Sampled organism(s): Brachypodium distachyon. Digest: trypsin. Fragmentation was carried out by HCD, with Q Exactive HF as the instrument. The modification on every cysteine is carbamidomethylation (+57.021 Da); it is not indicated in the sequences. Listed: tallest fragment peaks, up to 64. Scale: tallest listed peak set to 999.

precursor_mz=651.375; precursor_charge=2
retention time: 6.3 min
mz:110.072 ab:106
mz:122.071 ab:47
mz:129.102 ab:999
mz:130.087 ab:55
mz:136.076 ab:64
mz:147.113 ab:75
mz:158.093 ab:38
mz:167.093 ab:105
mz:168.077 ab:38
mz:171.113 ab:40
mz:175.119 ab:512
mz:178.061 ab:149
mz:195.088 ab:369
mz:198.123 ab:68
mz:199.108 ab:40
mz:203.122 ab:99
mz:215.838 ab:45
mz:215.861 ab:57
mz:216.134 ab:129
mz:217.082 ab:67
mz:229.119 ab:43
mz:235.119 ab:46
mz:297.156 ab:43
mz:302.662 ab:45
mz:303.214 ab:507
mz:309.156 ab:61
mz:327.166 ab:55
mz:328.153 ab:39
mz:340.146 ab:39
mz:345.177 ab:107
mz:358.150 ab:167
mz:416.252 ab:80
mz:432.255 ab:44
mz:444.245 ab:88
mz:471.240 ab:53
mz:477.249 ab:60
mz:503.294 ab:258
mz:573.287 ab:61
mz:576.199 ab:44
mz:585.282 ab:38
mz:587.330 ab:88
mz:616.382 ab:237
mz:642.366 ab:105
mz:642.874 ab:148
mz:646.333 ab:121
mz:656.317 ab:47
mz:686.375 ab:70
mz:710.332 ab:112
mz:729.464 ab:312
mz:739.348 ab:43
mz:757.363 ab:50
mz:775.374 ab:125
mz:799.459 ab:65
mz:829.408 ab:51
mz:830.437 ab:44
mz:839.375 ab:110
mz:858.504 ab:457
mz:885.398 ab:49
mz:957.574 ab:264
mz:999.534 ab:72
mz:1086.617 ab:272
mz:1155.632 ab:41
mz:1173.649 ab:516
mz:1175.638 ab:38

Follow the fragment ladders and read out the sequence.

The precursor at m/z 651.375, charge 2+, has a neutral mass of 1300.735 Da.

y ions read from the C-terminal end; the starting point is water plus a proton (19.018):
y1 175.119: +156.101 = R
y2 303.214: +128.095 = K
y3 432.255: +129.041 = E
y4 503.294: +71.039 = A
y5 616.382: +113.088 = L/I
y6 729.464: +113.082 = L/I
y7 858.504: +129.040 = E
y8 957.574: +99.070 = V
y9 1086.617: +129.043 = E
y10 1173.649: +87.032 = S
MH+ - last y ion: 128.09 = K

In the b series, reading runs from the N-terminus and begins at a proton (1.007):
b2 216.134: +215.127 = a mass that would fit K + S
b3 345.177: +129.043 = E
b4 444.245: +99.068 = V
b5 573.287: +129.042 = E
b6 686.375: +113.088 = L/I
b7 799.459: +113.084 = L/I
b9 999.534: +200.075 = a mass that would fit A + E
From the last b ion to the whole peptide (MH+ - H2O): 284.20 = a mass that would fit K + R

Answer: the peptide is KSEVELIAEKR, with calculated mass 1300.735 Da. Telling L from I takes more than these masses.

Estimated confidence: 99%
Explained peaks: 158.093 = y1-NH3 | 175.119 = y1 | 198.123 = b2-H2O | 199.108 = b2-NH3 | 216.134 = b2 | 217.082 = int. SE | 229.119 = int. EV | 303.214 = y2 | 327.166 = b3-H2O | 328.153 = b3-NH3 | 345.177 = b3 | 416.252 = a4 | 432.255 = y3 | 444.245 = b4 | 503.294 = y4 | 573.287 = b5 | 587.330 = y10++ | 616.382 = y5 | 642.366 = p-H2O++ | 642.874 = p-H2O++ isotope | 686.375 = b6 | 729.464 = y6 | 799.459 = b7 | 858.504 = y7 | 957.574 = y8 | 999.534 = b9 | 1086.617 = y9 | 1155.632 = y10-H2O | 1173.649 = y10